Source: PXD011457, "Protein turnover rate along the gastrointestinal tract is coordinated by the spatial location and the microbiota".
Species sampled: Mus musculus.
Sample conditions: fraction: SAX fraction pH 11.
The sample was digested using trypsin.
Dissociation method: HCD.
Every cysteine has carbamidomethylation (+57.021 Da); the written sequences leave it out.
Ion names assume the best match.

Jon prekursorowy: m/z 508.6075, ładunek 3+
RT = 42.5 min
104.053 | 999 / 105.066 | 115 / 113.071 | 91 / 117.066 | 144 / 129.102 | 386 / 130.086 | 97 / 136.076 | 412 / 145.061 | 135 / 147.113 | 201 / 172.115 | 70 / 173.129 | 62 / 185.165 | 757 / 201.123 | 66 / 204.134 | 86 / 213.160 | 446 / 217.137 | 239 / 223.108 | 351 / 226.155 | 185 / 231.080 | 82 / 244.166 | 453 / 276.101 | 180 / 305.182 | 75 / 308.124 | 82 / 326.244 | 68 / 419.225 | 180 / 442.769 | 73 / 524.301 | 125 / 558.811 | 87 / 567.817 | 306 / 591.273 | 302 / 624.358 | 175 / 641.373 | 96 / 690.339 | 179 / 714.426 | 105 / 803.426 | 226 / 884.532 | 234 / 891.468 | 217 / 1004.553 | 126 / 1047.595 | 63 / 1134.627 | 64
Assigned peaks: no assignments
Sequence: no reliable match
Neutral mass: 1522.801 Da